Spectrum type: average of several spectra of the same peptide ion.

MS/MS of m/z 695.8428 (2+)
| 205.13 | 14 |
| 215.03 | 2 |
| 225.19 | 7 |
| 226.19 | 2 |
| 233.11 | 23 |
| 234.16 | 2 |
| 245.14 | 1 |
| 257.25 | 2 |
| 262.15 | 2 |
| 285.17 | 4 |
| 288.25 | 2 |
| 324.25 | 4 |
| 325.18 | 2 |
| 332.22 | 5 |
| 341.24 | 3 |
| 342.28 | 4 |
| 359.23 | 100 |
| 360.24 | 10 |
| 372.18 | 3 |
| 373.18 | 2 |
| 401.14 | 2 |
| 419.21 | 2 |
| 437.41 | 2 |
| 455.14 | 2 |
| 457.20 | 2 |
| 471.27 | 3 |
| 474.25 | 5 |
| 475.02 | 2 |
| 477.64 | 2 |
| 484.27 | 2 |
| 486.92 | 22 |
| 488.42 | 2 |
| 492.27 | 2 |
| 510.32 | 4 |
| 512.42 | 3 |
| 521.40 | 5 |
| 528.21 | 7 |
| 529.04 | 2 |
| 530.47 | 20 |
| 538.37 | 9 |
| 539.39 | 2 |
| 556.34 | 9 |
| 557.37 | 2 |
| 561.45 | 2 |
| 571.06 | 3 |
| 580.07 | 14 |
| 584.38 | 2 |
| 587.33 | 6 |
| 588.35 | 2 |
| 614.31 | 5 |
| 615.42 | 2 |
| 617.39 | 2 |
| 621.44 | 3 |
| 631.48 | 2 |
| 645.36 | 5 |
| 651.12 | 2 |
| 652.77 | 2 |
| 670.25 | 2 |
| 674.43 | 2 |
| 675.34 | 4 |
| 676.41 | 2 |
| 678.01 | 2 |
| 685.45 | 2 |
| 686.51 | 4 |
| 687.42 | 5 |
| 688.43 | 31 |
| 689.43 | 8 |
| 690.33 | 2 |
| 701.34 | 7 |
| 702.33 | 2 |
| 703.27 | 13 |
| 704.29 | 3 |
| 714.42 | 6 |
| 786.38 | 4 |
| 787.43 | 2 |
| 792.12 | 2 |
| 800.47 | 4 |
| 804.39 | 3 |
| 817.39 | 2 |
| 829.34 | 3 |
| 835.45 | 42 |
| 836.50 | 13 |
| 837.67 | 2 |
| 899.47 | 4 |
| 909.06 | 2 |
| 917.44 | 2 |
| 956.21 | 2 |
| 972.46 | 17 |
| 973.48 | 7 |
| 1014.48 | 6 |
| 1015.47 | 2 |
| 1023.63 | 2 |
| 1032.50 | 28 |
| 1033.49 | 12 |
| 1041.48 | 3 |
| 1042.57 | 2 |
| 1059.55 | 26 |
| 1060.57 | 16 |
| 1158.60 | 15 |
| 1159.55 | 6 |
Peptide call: TMVSHFTIDPSR
How sure: 99%
Modifications: none | Formula: C60H95N17O19S | Theoretical neutral mass: 1389.6711 Da | Share of listed intensity explained: 79% | Bond coverage: 10 of 11 | Protein: Universal stress protein UP12 (uspG, P39177) | Location: 72-83 | Species: Escherichia coli
Fragment ions:
205.13: a2+
233.11: b2+
262.15: y2+
332.22: b3+
341.24: y3-H2O+
342.28: y3-NH3+
359.23: y3+
360.24: y3+ iso1
401.14: b4-H2O+
419.21: b4+
457.20: y4-NH3+
474.25: y4+
486.92: y8++
528.21: a5+
530.47: y9++
538.37: b5-H2O+
539.39: b5-H2O+ iso1
556.34: b5+
557.37: b5+ iso1
580.07: y10++
587.33: y5+
588.35: y5+ iso1
645.36: y11++
675.34: a6+
688.43: y6+
689.43: y6+ iso1
703.27: b6+
704.29: b6+ iso1
786.38: b7-H2O+
787.43: b7-H2O+ iso1
804.39: b7+
817.39: y7-H2O+
835.45: y7+
836.50: y7+ iso1
899.47: b8-H2O+
972.46: y8+
973.48: y8+ iso1
1014.48: b9-H2O+
1015.47: b9-H2O+ iso1
1032.50: b9+
1033.49: b9+ iso1
1041.48: y9-H2O+
1059.55: y9+
1060.57: y9+ iso1
1158.60: y10+
1159.55: y10+ iso1

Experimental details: The analysed material came from Escherichia coli. The method of fragmentation was HCD. The fragment scans are low resolution (about ±0.5 m/z).